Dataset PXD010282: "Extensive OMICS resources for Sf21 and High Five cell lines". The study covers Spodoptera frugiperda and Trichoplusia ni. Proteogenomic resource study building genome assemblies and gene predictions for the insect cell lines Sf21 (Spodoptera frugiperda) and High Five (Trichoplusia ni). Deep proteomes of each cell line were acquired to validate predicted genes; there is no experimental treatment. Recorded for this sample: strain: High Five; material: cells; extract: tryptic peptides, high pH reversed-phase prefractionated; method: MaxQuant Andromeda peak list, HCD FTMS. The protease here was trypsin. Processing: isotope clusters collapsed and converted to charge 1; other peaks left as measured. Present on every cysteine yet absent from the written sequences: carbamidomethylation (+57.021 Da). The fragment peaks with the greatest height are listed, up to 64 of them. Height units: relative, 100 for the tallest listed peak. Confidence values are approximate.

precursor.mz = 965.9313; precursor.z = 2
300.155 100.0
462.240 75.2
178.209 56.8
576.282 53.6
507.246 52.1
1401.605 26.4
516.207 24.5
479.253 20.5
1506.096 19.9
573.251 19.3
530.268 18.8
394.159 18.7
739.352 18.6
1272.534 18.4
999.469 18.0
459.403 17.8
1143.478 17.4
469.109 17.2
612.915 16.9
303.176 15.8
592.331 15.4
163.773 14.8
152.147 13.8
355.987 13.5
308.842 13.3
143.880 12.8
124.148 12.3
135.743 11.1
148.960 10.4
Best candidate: ALDMVEESGPYYNPMSK (fairly confident, 90%)
Modifications: none
Chemical formula: C84H127N19O29S2
Precursor mass error: -0.4 ppm
Backbone bonds with an ion: 6 of 16
Precursor neutral mass: 1929.848 Da
Order taken from the database: A1-D3, M4-V5, E6-G9, P10-Y11, P14-K17
Peak labels:
462.240,y4
576.282,y5
739.352,y6
999.469,y8
1401.605,y12
300.155,b3
530.268,b5